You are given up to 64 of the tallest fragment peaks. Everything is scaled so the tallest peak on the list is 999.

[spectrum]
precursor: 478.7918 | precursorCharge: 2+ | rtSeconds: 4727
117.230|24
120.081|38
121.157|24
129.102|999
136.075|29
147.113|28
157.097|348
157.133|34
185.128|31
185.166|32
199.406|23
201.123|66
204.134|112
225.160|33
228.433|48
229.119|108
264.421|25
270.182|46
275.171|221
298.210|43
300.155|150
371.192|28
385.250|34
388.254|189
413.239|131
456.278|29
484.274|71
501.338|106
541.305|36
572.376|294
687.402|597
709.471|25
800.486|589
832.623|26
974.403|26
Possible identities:
* GVLDALLAGK: confident
Monoisotopic mass: 955.5702 Da
Mass error: -1.2 ppm
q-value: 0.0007
Precursor neutral mass: 955.569 Da
Ions assigned: 129.10 a_2, 147.11 y_1, 157.10 b_2, 157.13 AL-CO internal, 185.13 AL internal, 201.12 LD-CO internal, 204.13 y_2, 229.12 LD internal, 270.18 b_3, 275.17 y_3, 298.21 ALL internal, 300.16 LDA internal, 388.25 y_4, 413.24 LDAL internal, 501.34 y_5, 572.38 y_6, 687.40 y_7, 800.49 y_8

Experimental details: This one is from Rattus norvegicus. Recorded for this sample: material: decellularized polycaprolactone fiber reinforced biotube. The digestion used trypsin. Recorded with HCD fragmentation (instrument: Orbitrap Fusion).